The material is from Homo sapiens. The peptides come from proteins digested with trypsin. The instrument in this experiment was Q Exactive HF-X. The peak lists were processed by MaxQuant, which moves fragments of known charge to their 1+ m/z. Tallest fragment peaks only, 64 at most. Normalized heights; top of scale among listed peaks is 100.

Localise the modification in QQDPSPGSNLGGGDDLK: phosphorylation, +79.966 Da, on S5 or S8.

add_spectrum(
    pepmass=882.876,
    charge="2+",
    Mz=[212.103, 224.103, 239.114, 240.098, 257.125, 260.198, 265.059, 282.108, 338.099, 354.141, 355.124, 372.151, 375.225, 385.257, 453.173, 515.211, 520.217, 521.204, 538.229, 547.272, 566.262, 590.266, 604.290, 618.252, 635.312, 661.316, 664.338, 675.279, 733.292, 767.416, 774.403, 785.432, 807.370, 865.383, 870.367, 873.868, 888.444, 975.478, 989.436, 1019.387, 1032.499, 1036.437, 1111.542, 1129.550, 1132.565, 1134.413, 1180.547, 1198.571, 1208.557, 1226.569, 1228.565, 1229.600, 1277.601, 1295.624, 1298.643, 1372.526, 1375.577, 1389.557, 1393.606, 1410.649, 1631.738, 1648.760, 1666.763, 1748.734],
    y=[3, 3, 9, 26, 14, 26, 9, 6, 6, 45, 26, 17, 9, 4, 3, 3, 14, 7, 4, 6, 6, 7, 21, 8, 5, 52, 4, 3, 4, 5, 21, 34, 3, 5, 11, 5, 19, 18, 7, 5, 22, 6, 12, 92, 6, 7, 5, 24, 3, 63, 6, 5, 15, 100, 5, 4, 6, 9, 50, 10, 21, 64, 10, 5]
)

S5 is the site: QQDPS(ph)PGSNLGGGDDLK. A fit to y10 at 975.478, y11 at 1032.499 and y12 at 1129.550 is obtained with S5 and not with S8.

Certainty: 99%
Labelled peaks: 239.114 b2-H2O | 240.098 b2-NH3 | 257.125 b2 | 260.198 y2 | 265.059 int PS(ph) | 354.141 b3-H2O | 355.124 b3-NH3 | 372.151 b3 | 375.225 y3 | 538.229 b5-H3PO4 | 547.272 y5 | 604.290 y6 | 661.316 y7 | 774.403 y8 | 873.868 prec-H2O(2+) | 888.444 y9 | 975.478 y10 | 1032.499 y11 | 1111.542 y12-H2O | 1129.550 y12 | 1198.571 y13-H3PO4 | 1295.624 y14-H3PO4 | 1372.526 b14-H2O | 1393.606 y14 | 1410.649 y15-H3PO4